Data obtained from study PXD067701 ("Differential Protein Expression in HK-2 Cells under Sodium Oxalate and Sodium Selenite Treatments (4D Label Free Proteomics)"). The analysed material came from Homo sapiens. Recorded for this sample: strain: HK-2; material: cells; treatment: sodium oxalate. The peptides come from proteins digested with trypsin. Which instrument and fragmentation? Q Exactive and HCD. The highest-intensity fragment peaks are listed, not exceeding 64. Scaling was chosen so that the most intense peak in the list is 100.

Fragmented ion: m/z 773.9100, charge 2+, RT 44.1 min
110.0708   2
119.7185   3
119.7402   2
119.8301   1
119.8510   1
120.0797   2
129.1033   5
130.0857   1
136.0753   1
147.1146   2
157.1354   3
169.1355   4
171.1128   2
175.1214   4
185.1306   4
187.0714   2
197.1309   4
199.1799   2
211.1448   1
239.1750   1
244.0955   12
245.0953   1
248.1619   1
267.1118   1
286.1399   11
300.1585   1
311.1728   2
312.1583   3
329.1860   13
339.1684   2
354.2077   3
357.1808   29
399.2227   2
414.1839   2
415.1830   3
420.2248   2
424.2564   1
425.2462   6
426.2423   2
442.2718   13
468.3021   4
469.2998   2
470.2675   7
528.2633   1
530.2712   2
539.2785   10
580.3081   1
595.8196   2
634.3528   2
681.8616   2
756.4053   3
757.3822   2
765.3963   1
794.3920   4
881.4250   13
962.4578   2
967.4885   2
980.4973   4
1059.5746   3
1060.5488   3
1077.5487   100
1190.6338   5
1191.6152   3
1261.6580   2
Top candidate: IGDALPVSC(+57.02)TISASR 0.99
Theoretical neutral mass: 1545.7821 Da
Precursor error: +15.1 ppm
Intensity explained: 76%
Backbone bonds with an ion: 10 of 14
Source protein: CD166 antigen (ALCAM, Q13740)
Taxon: Homo sapiens
Precursor neutral mass: 1545.805 Da
Fragment annotation: 1077.5487: y10; 357.1808: b4; 329.1860: a4; 881.4250: y8; 442.2718: a5; 244.0955: internal GDA; 286.1399: b3; 539.2785: y10^2; 470.2675: b5; 1190.6338: y11; 980.4973: y9; 175.1214: y1; 197.1309: internal PV; 169.1355: internal PV-CO; 185.1306: internal AL; 794.3920: y7; 157.1354: internal AL-CO; 420.2248: y4; 634.3528: y6; 595.8196: y11^2; 339.1684: b4-H2O; 530.2712: y10-H2O^2; 171.1128: b2; 187.0714: internal DA; 765.3963: precursor-NH3^2; 300.1585: internal DAL; 211.1448: internal LP